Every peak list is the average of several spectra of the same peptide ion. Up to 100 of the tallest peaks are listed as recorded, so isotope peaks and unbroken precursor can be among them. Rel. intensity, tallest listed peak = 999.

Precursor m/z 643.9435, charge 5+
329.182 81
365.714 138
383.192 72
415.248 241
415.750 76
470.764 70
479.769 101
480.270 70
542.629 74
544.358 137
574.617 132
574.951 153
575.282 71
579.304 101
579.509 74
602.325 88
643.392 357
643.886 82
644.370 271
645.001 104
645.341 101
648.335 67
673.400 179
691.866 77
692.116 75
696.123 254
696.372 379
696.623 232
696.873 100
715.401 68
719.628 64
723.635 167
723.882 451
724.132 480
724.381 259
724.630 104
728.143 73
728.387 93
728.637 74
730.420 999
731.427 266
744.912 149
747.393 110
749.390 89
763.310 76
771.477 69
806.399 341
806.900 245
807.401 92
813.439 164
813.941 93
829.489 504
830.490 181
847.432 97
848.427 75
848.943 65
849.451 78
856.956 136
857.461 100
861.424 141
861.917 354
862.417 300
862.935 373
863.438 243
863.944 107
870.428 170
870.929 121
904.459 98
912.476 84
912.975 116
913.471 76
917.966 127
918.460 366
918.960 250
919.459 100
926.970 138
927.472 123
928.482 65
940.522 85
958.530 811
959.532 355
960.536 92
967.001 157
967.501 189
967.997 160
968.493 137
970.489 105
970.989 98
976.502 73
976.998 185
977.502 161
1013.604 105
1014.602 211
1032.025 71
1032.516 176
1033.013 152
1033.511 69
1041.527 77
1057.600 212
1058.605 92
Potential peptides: {"TVQPLM(ox)K(me3)DGAALGYSHGFNIVEVGEQIRK": "99%"}
Mods: oxidation on M6 and trimethylation on K7 | Chemical formula: C143H231N39O43S | Share of listed intensity explained: 36% | Protein match: Ketol-acid reductoisomerase (NADP(+)) (ilvC, P05793) | Species: Escherichia coli | Order not shown by the fragments: T1-Q3, P4-L12, G13-Y14, G17-I20, Q26-K29
What each peak is: 544.358 -> y4; 673.400 -> y5; 730.420 -> y6; 365.714 -> y6++; 829.489 -> y7; 415.248 -> y7++; 958.530 -> y8; 479.769 -> y8++; 1057.600 -> y9; 744.912 -> y13++; 813.439 -> y14++; 542.629 -> y14+++; 856.956 -> y15++; 967.001 -> y17++; 329.182 -> b3; 940.522 -> y8-H2O; 470.764 -> y8-H2O++; 415.750 -> y7++ M+1; 480.270 -> y8++ M+1; 731.427 -> y6 M+1; 813.941 -> y14++ M+1; 830.490 -> y7 M+1; 857.461 -> y15++ M+1; 959.532 -> y8 M+1; 960.536 -> y8 M+2; 967.501 -> y17++ M+1; 967.997 -> y17++ M+2; 968.493 -> y17++ M+3; 1058.605 -> y9 M+1

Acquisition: Sampled organism(s): Escherichia coli. Fragmentation = HCD.